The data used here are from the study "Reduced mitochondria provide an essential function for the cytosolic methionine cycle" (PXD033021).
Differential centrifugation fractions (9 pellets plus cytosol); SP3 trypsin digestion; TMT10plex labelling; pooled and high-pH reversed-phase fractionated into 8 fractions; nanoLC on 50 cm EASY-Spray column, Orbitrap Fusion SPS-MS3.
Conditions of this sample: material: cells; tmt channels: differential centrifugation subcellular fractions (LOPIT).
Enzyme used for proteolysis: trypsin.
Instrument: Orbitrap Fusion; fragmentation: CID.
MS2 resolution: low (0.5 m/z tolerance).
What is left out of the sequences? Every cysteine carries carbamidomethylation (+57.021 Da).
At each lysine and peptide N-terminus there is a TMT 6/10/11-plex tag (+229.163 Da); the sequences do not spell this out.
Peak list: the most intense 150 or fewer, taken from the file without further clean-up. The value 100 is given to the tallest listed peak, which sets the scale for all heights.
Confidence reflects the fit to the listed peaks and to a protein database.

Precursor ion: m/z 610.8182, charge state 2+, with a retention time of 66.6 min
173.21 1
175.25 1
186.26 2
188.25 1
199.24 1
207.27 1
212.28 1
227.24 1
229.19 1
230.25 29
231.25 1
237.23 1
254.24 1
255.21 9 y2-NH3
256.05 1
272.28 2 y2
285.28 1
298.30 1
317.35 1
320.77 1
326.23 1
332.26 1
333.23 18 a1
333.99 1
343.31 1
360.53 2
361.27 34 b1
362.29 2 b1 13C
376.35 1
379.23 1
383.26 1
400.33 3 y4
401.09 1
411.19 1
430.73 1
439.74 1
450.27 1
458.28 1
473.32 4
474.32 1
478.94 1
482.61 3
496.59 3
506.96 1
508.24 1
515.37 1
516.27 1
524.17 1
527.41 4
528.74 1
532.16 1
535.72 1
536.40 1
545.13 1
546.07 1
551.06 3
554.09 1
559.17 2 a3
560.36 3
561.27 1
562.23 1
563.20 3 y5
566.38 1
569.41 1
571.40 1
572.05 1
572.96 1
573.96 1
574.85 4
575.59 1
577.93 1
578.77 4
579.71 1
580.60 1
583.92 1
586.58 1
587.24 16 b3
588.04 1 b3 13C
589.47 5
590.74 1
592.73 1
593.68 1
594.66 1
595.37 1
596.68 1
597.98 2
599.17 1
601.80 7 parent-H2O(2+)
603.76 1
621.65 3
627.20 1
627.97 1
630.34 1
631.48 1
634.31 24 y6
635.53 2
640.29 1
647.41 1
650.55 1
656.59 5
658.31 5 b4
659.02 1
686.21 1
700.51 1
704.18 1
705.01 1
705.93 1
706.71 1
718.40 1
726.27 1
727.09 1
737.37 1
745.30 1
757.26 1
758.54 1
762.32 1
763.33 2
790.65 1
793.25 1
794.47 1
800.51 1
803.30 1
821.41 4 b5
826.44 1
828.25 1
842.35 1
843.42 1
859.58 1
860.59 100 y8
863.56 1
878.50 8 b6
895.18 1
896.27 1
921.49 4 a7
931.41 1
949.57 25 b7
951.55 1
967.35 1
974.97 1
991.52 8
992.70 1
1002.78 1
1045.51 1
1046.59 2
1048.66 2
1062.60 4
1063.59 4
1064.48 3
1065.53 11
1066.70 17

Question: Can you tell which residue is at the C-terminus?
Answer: The residue is arginine (R).

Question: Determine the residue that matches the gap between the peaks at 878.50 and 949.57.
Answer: It works out to 71.07, which fits alanine (A) (residue mass 71.04).

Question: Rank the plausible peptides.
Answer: MPEAYGAPR
How sure: secure

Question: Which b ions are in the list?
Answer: b1, b3, b4, b5, b6 and b7.

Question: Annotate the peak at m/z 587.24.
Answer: The peak at m/z 587.24 is b3: the first 3 residues (MPE), charge 1+.

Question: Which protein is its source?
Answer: rRNA-processing protein FCF1 (PAPYR_3658, A0ABQ8UU60), residues 189 to 197.